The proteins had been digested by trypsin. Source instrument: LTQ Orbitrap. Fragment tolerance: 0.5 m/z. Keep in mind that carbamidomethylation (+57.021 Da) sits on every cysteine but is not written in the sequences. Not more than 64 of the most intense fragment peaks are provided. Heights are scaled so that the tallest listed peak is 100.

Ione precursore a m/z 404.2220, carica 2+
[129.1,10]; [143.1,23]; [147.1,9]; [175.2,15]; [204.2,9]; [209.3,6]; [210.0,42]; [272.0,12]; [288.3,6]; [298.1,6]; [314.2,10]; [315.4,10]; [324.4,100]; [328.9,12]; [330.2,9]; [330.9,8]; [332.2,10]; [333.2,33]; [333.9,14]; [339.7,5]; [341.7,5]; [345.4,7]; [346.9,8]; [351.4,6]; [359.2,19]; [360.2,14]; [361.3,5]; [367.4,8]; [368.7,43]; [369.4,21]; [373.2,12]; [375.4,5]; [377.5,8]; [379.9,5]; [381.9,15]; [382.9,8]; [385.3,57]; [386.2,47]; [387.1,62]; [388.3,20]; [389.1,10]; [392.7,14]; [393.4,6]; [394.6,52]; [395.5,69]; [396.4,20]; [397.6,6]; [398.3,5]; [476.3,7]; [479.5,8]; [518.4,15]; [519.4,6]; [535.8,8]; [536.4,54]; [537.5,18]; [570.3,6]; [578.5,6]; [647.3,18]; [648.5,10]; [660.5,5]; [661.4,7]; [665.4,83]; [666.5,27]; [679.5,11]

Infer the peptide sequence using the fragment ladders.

The neutral mass of the precursor (m/z 404.2220, 2+) is 806.429 Da.

y fragments, read from the C-terminus, starting with one water and one proton (19.018):
y1 147.1: +128.1 = K/Q
y2 204.2: +57.1 = G
y3 332.2: +128.0 = K/Q
y4 479.5: +147.3 = F
y5 536.4: +56.9 = G
y6 665.4: +129.0 = E
Delta (MH+ - last y): 142.0 = a gap consistent with A + A

b series, read from the N-terminus, starting from a proton (1.007):
b2 143.1: +142.1 = a gap consistent with A + A
b3 272.0: +128.9 = E
b5 476.3: +204.3 = a gap consistent with F + G, or G + M(+15.99)
b7 661.4: +185.1 = a gap consistent with A + N, or G + K/Q
What is left from the last b ion to MH+ less water: 128.0 = K/Q

Partial sequence: [142.1 Da]EGF(K/Q)G(K/Q).

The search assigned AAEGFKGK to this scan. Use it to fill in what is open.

AA accounts for the 142.1 gap (calc. 142.074).
Peptide mass: 806.429 Da (calculated).

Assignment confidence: 99%
Assignments:
129.1 → y1-18
143.1 → b2
147.1 → y1
204.2 → y2
272.0 → b3
314.2 → y3-18
332.2 → y3
333.2 → y6(2+)
368.7 → y7(2+)
395.5 → precursor-18(2+)
476.3 → b5
479.5 → y4
536.4 → y5
537.5 → y5+i
661.4 → b7
665.4 → y6
666.5 → y6+i